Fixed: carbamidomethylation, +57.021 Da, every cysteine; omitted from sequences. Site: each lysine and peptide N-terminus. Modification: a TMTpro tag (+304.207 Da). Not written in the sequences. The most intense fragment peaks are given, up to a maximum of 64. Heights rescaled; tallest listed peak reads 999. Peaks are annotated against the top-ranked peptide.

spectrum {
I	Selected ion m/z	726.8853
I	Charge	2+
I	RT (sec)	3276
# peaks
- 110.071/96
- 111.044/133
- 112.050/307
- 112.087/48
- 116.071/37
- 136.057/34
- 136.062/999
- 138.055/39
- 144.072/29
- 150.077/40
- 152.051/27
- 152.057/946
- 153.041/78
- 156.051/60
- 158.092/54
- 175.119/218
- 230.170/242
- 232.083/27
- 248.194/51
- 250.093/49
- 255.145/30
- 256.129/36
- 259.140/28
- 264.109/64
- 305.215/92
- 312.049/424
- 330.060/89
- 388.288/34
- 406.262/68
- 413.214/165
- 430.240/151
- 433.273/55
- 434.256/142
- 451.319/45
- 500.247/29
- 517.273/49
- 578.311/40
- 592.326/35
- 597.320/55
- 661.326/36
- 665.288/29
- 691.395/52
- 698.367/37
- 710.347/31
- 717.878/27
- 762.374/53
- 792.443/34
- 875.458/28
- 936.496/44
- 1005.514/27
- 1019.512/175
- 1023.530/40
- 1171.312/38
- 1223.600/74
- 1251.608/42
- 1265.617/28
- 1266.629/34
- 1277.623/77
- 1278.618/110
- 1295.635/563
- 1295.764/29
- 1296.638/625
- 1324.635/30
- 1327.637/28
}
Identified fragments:
175.119 → y1
430.240 → y4
517.273 → y5
661.326 → y7
762.374 → y8
875.458 → y9
1019.512 → y11
434.256 → b1
578.311 → b3
691.395 → b4
792.443 → b5
936.496 → b7
1023.530 → b8
158.092 → y1-NH3
259.140 → y2-NH3
413.214 → y4-NH3
500.247 → y5-NH3
1005.514 → b8-H2O
406.262 → a1
717.878 → prec-H2O++
112.087 → R-NH3 immonium
305.215 → tag ion
Proposed sequence: EGSLTGSSPGTR (prob. 99%)
Mods: only the fixed ones; Chemical formula: C53[13C]7H102N16[15N]2O23; Monoisotopic mass: 1451.7541 Da; Bonds covered: 7 of 11; Species: Homo sapiens; Residues whose order the peaks leave open: G2-S3, G6-S7, P9-T11

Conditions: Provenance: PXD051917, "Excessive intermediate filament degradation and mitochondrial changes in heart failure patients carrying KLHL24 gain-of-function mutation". Species sampled: Homo sapiens. The sample was digested using trypsin. Instrument: Orbitrap Exploris 480 (fragmentation by HCD).